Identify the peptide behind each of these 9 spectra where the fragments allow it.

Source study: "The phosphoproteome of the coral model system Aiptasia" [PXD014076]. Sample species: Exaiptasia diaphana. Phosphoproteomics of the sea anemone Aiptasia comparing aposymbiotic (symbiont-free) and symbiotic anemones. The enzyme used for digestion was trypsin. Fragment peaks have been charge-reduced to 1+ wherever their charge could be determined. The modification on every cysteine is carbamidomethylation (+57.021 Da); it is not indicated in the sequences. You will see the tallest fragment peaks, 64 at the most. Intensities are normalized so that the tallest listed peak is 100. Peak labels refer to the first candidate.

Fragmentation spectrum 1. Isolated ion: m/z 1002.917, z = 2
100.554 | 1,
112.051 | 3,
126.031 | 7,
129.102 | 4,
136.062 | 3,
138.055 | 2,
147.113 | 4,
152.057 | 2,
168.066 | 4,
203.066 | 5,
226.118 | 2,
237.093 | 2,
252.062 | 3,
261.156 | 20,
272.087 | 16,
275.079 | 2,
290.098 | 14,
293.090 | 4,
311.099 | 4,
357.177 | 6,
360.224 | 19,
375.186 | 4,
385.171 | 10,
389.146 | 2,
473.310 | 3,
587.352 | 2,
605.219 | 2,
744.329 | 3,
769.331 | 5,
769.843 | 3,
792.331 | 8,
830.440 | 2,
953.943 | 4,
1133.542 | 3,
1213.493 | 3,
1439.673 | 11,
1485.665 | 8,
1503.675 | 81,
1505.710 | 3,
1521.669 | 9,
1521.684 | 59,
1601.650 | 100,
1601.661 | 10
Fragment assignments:
| m/z | ion |
|---|---|
| 129.102 | y(1)-H2O |
| 147.113 | y(1) |
| 203.066 | b(2) |
| 261.156 | y(2) |
| 272.087 | b(3)-H2O |
| 290.098 | b(3) |
| 357.177 | internal ENI |
| 360.224 | y(3) |
| 385.171 | b(4)-H2O |
| 473.310 | y(4) |
| 587.352 | y(5) |
| 792.331 | y(14)-H2O^2+ |
| 830.440 | y(7) |
| 1133.542 | y(10) |
| 1503.675 | y(14)-H3PO4 |
| 1601.650 | y(14) |
Peptide matches:
* SDSLPGS[Phospho]M[Oxidation]TDSNENIVNK picked at isotope +1, toss-up
* SDSLP[Oxidation]GSMT[Phospho]DSNENIVNK picked at isotope +1, long shot
* SDSLPGSM[Oxidation]TDS[Phospho]NENIVNK picked at isotope +1, long shot
* SDSLPGSM[Oxidation]T[Phospho]DSNENIVNK picked at isotope +1, long shot
Too few site-determining ions to place the modification firmly.
Protein: SH3 domain-containing protein (A0A913XVW7)
Location: 111-128

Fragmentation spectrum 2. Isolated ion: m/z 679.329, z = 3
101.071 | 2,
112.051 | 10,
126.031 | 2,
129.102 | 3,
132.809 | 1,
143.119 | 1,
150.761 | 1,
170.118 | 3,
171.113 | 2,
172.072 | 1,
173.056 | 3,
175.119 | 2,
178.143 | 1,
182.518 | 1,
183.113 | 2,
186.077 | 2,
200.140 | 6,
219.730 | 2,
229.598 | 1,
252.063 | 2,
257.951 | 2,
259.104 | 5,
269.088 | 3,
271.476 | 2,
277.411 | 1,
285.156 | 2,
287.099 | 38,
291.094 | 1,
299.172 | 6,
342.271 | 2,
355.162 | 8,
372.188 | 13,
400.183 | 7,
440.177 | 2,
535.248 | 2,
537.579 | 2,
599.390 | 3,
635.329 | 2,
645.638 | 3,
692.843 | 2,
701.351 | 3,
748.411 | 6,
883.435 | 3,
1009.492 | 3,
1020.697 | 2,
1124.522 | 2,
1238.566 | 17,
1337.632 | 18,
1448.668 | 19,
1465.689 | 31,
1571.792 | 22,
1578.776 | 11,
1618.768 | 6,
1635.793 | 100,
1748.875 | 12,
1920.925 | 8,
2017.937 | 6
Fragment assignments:
| m/z | ion |
|---|---|
| 101.071 | imm(Q) |
| 143.119 | internal IG-CO |
| 171.113 | internal IG |
| 172.072 | internal GN |
| 173.056 | b(2) |
| 175.119 | y(1) |
| 259.104 | a(3) |
| 269.088 | b(3)-H2O |
| 285.156 | internal GNI |
| 287.099 | b(3) |
| 299.172 | internal GIQ |
| 372.188 | a(4) |
| 400.183 | b(4) |
| 440.177 | b(5)-NH3 |
| 635.329 | y(5) |
| 748.411 | y(6) |
| 1009.492 | y(8) |
| 1124.522 | y(9) |
| 1238.566 | y(10) |
| 1337.632 | y(11) |
| 1448.668 | y(12)-NH3 |
| 1465.689 | y(12) |
| 1571.792 | y(14)-CH4SO |
| 1578.776 | y(13) |
| 1618.768 | y(14)-NH3 |
| 1635.793 | y(14) |
| 1748.875 | y(15) |
Peptide matches:
* N[Deamidated]GNIGIQVNDNM[Oxidation]ICATKR picked at isotope +1, toss-up
* NGN[Deamidated]IGIQVNDNM[Oxidation]ICATKR picked at isotope +1, toss-up

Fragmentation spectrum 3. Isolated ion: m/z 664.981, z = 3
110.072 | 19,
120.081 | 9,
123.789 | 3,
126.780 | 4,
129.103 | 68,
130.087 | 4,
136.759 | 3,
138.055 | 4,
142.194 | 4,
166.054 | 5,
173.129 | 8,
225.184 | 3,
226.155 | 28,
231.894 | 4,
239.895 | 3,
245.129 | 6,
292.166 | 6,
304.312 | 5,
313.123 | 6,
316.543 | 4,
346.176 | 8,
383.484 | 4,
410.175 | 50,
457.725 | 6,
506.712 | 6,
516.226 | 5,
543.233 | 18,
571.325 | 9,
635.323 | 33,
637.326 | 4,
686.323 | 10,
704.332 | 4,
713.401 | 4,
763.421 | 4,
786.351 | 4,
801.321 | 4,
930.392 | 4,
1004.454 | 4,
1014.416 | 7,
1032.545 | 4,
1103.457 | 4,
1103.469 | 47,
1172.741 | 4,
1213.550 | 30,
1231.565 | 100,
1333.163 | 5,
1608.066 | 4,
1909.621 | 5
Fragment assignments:
| m/z | ion |
|---|---|
| 110.072 | imm(H) |
| 120.081 | imm(F) |
| 166.054 | y(1) |
| 292.166 | b(2) |
| 313.123 | y(2) |
| 346.176 | y(3)-CH4SO |
| 410.175 | y(3) |
| 457.725 | b(8)-H3PO4^2+ |
| 506.712 | b(8)^2+ |
| 571.325 | y(5)-CH4SO |
| 635.323 | y(5) |
| 686.323 | b(6)-H3PO4 |
| 763.421 | y(6) |
Peptide matches:
* KYS[Phospho]TSHLDAFKPKPFM[Oxidation], toss-up
* KYSTS[Phospho]HLDAFKPKPFM[Oxidation], toss-up
* KYST[Phospho]SHLDAFKPKPFM[Oxidation], long shot
Too few site-determining ions to place the modification firmly.
Protein: Uncharacterized protein (A0A913XAP5)
Location: 870-885

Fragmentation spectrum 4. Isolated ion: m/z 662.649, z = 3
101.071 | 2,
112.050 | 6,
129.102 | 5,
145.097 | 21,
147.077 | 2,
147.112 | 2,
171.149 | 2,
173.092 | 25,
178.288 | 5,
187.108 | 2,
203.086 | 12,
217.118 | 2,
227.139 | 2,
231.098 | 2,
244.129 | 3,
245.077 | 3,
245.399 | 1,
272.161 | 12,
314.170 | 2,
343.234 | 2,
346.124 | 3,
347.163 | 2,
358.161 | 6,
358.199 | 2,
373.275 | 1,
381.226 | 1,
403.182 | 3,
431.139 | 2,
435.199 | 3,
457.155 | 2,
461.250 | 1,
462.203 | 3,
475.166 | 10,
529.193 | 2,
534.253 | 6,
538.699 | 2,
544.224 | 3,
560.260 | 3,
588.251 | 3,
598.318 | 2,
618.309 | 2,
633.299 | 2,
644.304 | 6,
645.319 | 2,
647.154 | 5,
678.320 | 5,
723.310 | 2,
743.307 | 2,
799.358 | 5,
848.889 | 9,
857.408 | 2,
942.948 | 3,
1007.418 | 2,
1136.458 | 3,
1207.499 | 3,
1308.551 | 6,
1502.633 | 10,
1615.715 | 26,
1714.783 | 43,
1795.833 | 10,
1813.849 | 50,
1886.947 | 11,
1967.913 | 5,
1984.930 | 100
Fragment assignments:
| m/z | ion |
|---|---|
| 101.071 | imm(Q) |
| 129.102 | y(1)-H2O |
| 145.097 | a(2) |
| 147.112 | y(1) |
| 173.092 | b(2) |
| 244.129 | y(2)-H2O |
| 272.161 | b(3) |
| 534.253 | y(5) |
| 644.304 | y(6)-H2O |
| 723.310 | y(13)^2+ |
| 743.307 | y(14)-NH3^2+ |
| 799.358 | y(15)-H2O^2+ |
| 848.889 | y(16)-H2O^2+ |
| 942.948 | y(18)^2+ |
| 1007.418 | y(9) |
| 1136.458 | y(10) |
| 1207.499 | y(11) |
| 1308.551 | y(12) |
| 1502.633 | y(14) |
| 1615.715 | y(15) |
| 1714.783 | y(16) |
| 1795.833 | y(17)-H2O |
| 1813.849 | y(17) |
Peptide matches:
* TAVVIGHTAEGCQQGNTN[Deamidated]K, toss-up
* TAVVIGHTAEGCQQGN[Deamidated]TNK, toss-up
Too few site-determining ions to place the modification firmly.
Protein: Profilin (A0A913XEW5)
Location: 108-126

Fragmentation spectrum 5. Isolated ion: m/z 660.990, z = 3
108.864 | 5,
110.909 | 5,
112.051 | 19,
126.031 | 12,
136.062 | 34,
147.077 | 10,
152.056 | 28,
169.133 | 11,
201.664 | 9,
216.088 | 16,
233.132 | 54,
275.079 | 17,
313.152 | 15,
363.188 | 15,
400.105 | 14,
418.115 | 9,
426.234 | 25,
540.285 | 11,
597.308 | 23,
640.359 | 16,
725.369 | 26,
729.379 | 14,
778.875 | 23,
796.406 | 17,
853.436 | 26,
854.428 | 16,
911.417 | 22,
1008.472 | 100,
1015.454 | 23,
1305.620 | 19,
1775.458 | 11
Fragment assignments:
| m/z | ion |
|---|---|
| 313.152 | b(3) |
| 363.188 | y(7)^2+ |
| 426.234 | b(4) |
| 540.285 | y(4) |
| 597.308 | y(5) |
| 725.369 | y(7) |
| 729.379 | y(15)-H3PO4^2+ |
| 796.406 | y(8) |
| 853.436 | y(9) |
| 1015.454 | b(9) |
Peptide matches:
* SPQLPS[Phospho]PLDIGAGAGEVHR, very likely
Modified residues: phosphorylation on S6
Protein: E3 ubiquitin-protein ligase UNKL (A0A913X8F1)
Location: 577-595
Residues whose order the peaks leave open: S1-Q3, P5-D9, G13-A14, E16-R19

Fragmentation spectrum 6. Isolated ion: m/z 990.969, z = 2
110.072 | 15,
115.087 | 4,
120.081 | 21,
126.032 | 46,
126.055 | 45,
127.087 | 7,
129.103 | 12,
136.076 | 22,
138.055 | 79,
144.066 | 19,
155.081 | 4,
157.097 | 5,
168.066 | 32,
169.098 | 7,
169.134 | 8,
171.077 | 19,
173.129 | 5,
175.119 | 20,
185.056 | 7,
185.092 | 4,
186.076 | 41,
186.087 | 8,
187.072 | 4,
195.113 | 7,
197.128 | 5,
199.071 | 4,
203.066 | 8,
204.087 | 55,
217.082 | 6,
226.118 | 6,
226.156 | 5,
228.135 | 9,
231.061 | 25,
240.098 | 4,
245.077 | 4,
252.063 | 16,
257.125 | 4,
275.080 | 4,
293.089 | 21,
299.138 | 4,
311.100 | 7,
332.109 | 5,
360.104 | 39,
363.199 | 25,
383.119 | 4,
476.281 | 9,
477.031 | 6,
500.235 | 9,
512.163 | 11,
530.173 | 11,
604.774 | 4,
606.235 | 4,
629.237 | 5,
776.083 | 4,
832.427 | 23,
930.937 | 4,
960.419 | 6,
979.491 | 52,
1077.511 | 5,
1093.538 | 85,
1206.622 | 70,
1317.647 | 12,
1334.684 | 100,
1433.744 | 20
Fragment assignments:
| m/z | ion |
|---|---|
| 120.081 | imm(F) |
| 175.119 | y(1) |
| 199.071 | internal ES-H2O |
| 203.066 | a(2) |
| 217.082 | internal ES |
| 228.135 | internal VQ |
| 231.061 | b(2) |
| 245.077 | internal DE |
| 332.109 | a(3) |
| 360.104 | b(3) |
| 363.199 | y(3) |
| 476.281 | y(4) |
| 530.173 | b(5)-H2O |
| 629.237 | b(6)-H2O |
| 832.427 | y(7) |
| 979.491 | y(8) |
| 1093.538 | y(9) |
| 1206.622 | y(10) |
| 1317.647 | y(11)-NH3 |
| 1334.684 | y(11) |
| 1433.744 | y(12) |
Peptide matches:
* DDESTVQLNFNNQLSTR, near certain
Modified residues: none
Protein: Collagen alpha-3(VI) chain (A0A913YU04)
Location: 9876-9892
Residues whose order the peaks leave open: S4-T5, N11-Q13, S15-T16

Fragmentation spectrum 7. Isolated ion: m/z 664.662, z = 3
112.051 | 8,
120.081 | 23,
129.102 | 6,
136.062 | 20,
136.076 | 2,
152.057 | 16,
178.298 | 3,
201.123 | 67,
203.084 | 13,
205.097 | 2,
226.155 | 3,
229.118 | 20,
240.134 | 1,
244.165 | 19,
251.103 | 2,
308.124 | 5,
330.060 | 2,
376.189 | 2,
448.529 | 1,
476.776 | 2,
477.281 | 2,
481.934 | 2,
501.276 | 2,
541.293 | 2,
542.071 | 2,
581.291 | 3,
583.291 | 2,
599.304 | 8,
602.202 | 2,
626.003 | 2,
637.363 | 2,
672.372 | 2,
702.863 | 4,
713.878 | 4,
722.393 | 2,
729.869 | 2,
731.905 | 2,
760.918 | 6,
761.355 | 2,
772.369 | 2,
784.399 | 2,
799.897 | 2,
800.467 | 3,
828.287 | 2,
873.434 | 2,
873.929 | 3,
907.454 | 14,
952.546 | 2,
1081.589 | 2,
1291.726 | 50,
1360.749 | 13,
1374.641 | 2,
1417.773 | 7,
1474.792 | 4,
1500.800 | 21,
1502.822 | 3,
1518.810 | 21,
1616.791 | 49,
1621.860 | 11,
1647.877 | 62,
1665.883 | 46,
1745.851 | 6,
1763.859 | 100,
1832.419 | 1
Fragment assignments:
| m/z | ion |
|---|---|
| 120.081 | imm(F) |
| 129.102 | y(1)-H2O |
| 201.123 | a(2) |
| 205.097 | internal FG |
| 226.155 | y(2)-H2O |
| 229.118 | b(2) |
| 244.165 | y(2) |
| 376.189 | b(3) |
| 476.776 | y(8)^2+ |
| 541.293 | y(9)^2+ |
| 581.291 | y(5)-H2O |
| 599.304 | y(5) |
| 637.363 | y(11)-H2O^2+ |
| 729.869 | y(12)^2+ |
| 799.897 | y(14)-H2O^2+ |
| 873.434 | y(15)-H2O^2+ |
| 873.929 | y(15)-NH3^2+ |
| 952.546 | y(8) |
| 1081.589 | y(9) |
| 1291.726 | y(11) |
| 1360.749 | y(12)-H3PO4 |
| 1518.810 | y(14)-H3PO4 |
| 1616.791 | y(14) |
| 1665.883 | y(15)-H3PO4 |
| 1745.851 | y(15)-H2O |
| 1763.859 | y(15) |
Peptide matches:
* DLFGTS[Phospho]PLEKPKPEEPK, near certain
Modified residues: phosphorylation on S6
Protein: FAM21/CAPZIP domain-containing protein (A0A913X5D4)
Location: 846-862
Residues whose order the peaks leave open: D1-L2, G4-T5, P7-L8, K10-K12, P13-E15, P16-K17

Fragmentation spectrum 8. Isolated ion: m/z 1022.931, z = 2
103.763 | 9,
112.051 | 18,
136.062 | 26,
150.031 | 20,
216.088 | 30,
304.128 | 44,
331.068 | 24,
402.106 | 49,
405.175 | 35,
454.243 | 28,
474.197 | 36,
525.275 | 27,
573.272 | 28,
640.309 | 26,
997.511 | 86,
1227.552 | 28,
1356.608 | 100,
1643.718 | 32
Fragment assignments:
| m/z | ion |
|---|---|
| 304.128 | b(3)-H3PO4 |
| 331.068 | b(2) |
| 402.106 | b(3) |
| 405.175 | b(4)-H3PO4 |
| 454.243 | y(4) |
| 525.275 | y(5) |
| 640.309 | y(6) |
| 997.511 | y(9) |
| 1227.552 | y(11) |
| 1356.608 | y(12) |
Peptide matches:
* S[Phospho]YATSVEDDPFIDAHIAN, near certain
Modified residues: phosphorylation on S1
Residues whose order the peaks leave open: S1-Y2, T4-V6, P10-I12, H15-N18

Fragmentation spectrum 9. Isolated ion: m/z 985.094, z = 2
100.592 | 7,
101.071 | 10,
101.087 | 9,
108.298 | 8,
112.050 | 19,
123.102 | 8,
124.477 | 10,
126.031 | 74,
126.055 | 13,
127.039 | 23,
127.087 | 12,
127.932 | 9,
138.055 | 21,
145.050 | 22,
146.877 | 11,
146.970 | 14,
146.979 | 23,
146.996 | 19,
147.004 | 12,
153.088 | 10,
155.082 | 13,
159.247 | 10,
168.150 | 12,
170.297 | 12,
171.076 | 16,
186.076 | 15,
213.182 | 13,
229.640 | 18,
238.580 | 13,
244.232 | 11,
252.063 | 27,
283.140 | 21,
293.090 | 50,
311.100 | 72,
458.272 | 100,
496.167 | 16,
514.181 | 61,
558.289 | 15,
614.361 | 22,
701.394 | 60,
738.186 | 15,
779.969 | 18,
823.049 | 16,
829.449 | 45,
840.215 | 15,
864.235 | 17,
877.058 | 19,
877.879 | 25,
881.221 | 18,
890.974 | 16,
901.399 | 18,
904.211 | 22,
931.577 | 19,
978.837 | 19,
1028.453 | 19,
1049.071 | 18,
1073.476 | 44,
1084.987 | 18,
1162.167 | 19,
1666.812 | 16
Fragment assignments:
| m/z | ion |
|---|---|
| 101.071 | imm(Q) |
| 701.394 | b(5) |
Peptide matches:
* HRFFLALRLIALAQNGK picked at isotope +1, toss-up